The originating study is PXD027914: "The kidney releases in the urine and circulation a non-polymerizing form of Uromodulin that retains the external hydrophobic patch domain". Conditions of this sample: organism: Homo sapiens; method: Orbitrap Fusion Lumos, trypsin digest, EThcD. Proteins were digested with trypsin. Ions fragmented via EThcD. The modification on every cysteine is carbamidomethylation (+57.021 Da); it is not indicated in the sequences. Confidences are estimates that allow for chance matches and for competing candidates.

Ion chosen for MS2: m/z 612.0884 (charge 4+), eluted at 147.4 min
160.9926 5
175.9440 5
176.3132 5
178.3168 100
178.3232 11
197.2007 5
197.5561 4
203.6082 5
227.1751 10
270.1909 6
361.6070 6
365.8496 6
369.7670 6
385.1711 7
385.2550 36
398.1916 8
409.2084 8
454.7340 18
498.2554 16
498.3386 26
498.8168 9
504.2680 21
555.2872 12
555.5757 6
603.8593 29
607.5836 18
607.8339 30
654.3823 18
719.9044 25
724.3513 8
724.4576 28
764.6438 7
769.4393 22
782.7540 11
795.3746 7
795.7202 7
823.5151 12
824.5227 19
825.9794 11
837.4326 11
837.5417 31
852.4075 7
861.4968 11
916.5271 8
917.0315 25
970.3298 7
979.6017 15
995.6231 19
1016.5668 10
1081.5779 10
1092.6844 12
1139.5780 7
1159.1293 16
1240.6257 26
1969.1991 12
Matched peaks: {"719.9044": "y12^2", "769.4393": "y13^2 +V", "825.9794": "y14^2 +L", "861.4968": "y15^2 +A", "603.8593": "z10^2", "654.3823": "z11^2 +T", "1016.5668": "z18^2", "795.3746": "b7", "398.1916": "b7^2", "454.7340": "b8^2 +L", "504.2680": "b9^2 +V", "1139.5780": "c10", "1240.6257": "c11 +T", "498.3386": "y4-NH3", "916.5271": "y16-H2O^2", "607.5836": "parent-H2O^4", "607.8339": "parent-NH3^4"}
Leading candidate: HYPTPQALVDTYINGLFVLRK
Confidence in the match: 0.90
Calculated monoisotopic mass: 2444.3216 Da
Bond coverage: 7 of 20
Residues the ladder does not order: H1-P3, T4-Q6, Y12-K21